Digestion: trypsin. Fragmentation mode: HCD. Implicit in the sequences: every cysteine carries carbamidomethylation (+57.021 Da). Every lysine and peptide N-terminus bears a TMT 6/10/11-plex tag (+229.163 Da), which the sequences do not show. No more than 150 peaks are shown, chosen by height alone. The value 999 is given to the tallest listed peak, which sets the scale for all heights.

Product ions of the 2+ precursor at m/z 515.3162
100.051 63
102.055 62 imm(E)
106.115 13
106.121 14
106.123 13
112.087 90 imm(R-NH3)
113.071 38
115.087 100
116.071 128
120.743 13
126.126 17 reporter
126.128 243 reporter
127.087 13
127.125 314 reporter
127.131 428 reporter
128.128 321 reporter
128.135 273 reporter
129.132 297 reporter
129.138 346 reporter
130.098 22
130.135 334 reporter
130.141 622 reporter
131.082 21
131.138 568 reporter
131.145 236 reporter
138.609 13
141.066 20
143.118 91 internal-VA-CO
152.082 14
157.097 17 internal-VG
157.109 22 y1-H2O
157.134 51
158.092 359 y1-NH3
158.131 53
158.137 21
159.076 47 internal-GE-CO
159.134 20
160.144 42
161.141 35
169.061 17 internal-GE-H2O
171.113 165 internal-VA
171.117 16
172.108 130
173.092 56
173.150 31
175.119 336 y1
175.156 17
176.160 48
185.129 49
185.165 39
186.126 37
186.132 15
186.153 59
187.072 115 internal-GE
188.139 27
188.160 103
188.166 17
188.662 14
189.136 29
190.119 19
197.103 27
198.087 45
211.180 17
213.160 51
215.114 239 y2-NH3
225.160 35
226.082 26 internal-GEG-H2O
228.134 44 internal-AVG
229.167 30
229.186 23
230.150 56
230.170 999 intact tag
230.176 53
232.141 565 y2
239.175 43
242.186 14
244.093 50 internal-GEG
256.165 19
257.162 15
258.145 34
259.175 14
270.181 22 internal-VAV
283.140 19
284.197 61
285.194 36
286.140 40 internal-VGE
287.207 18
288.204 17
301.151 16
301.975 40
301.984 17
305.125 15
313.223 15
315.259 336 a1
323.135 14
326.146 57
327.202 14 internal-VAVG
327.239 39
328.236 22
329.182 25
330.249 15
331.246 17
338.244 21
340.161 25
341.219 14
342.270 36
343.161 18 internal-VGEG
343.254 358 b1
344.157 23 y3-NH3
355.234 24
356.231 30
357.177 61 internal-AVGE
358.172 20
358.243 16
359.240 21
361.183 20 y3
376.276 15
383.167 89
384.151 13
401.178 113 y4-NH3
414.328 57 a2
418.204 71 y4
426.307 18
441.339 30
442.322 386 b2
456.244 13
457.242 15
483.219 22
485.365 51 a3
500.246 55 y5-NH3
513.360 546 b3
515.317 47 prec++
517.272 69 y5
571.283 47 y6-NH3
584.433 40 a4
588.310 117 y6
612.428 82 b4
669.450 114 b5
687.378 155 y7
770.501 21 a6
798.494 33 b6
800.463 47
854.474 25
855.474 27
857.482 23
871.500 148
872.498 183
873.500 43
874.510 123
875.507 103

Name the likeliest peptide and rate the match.
IVAVGEGR
How sure: 0.99

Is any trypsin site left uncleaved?
No site was missed.